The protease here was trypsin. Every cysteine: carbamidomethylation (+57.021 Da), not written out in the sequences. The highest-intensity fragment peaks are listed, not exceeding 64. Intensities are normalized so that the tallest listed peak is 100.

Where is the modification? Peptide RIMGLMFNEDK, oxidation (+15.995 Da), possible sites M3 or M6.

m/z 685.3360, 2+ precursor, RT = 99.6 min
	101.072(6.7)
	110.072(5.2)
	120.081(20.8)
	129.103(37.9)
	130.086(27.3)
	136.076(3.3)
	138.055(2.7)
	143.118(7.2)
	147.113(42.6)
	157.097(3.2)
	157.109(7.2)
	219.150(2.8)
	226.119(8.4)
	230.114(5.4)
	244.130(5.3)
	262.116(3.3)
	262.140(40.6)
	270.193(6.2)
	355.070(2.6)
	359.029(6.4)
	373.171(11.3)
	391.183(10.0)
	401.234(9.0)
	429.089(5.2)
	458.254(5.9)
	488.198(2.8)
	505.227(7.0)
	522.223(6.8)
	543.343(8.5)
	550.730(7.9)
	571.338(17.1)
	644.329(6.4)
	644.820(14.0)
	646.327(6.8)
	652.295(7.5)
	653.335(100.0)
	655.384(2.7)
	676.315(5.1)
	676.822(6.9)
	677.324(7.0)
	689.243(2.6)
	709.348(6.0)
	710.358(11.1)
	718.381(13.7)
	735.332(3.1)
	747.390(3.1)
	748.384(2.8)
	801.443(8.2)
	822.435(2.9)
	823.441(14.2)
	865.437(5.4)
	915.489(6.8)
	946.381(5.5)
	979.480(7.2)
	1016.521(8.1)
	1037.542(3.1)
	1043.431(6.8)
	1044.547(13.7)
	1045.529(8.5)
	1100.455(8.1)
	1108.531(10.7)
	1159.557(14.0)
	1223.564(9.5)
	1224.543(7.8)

It is on M6, making the peptide RIMGLM(ox)FNEDK. Take b3 at 401.234, b4 at 458.254 and b5 at 571.338: this evidence fits M6 and not M3.

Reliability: 99%
Peak assignments: 653.335 -> p-CH4SO^2; 147.113 -> y1; 262.140 -> y2; 129.103 -> y1-H2O; 130.086 -> y1-NH3; 120.081 -> immonium F; 571.338 -> b5; 1159.557 -> b10-CH4SO; 718.381 -> b6; 373.171 -> y3-H2O; 1108.531 -> b9; 391.183 -> y3; 1223.564 -> b10; 401.234 -> b3; 543.343 -> a5; 801.443 -> b7-CH4SO; 652.295 -> y5; 979.480 -> b8; 505.227 -> y4; 677.324 -> p-NH3^2+i; 676.822 -> p-NH3^2; 915.489 -> b8-CH4SO; 270.193 -> b2; 458.254 -> b4; 865.437 -> b7; 244.130 -> y2-H2O; 735.332 -> y6-CH4SO; 488.198 -> y4-NH3